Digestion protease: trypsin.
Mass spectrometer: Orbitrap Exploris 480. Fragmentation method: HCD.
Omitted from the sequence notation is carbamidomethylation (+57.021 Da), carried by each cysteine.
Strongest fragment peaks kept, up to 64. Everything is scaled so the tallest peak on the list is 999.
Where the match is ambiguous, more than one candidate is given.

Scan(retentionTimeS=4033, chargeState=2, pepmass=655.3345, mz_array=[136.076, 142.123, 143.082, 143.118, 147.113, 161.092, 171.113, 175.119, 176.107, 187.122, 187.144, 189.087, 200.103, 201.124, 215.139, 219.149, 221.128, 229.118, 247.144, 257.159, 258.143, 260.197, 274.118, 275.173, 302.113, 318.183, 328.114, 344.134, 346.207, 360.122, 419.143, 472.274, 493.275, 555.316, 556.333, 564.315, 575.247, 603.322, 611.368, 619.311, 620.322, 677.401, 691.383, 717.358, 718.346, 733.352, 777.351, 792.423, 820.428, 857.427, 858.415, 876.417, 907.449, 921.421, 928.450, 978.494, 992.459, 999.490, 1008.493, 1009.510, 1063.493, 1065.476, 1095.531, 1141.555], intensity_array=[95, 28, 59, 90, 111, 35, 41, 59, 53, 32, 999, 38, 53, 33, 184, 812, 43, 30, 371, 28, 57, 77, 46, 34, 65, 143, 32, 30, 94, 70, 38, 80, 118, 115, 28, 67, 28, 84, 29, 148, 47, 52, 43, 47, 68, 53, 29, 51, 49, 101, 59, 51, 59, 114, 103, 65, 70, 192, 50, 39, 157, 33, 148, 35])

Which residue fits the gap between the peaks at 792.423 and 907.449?
Between the peaks lies a gap of 115.026, matching aspartate (D), for which the residue mass is 115.027.

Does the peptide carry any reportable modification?
The answer is no.

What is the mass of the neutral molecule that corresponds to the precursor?
Computed: 1308.654 Da. Method: (m/z − 1.00728) × 2.

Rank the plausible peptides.
TLSTDDLAFAQK
Reliability: 99%

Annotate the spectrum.
  147.11 y1
  187.14 a2
  215.14 b2
  257.16 y2-H2O
  258.14 y2-NH3
  275.17 y2
  346.21 y3
  419.14 int STDD
  493.28 y4
  564.32 y5
  677.40 y6
  792.42 y7
  907.45 y8
  1008.49 y9
  1095.53 y10
Likely also present: FVAAGMNPM[+15.9949]DLK, charge 2, m/z 655.32; its peaks: b2 247.14, y2 260.20, b3 318.18, y5 619.31, y6 733.35, y8 921.42, y9 992.46, y10 1063.49